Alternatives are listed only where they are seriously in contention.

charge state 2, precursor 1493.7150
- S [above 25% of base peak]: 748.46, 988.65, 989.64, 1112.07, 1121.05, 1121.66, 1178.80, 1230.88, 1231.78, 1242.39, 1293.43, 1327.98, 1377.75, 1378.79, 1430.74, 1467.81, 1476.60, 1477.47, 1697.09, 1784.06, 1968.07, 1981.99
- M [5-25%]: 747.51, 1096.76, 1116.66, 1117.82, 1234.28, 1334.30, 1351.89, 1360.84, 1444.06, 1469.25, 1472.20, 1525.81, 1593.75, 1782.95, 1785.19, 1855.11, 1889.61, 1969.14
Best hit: VGVFTQN(deam)GSQNASGNFFNKPSTNVNASAK 50%; or VGVFTQNGSQNASGNFFN(deam)KPSTNVNASAK 10%; or VGVFTQNGSQNASGNFFNKPSTNVN(deam)ASAK 5%; or VGVFTQNGSQNASGNFFNKPSTN(deam)VNASAK 5%
The peaks do not settle the modification site.
Observed mass: 2985.415 Da
Peak identities for the leading candidate:
747.51	b(7)
988.65	y(10)
1116.66	y(11) or b(11)-NH3
1230.88	y(12)
1231.78	y(12) iso1
1242.39	y(24)^2+
1360.84	y(13)-NH3
1377.75	y(13)
1378.79	y(13) iso1
1782.95	y(17)
1968.07	y(19)
1969.14	y(19) iso1
1981.99	b(19)-NH3

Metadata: Organisms in this study: Bathymodiolus thermophilus and Bathymodiolus azoricus. The protease used was trypsin. The fragment scans are low resolution (about ±0.5 m/z).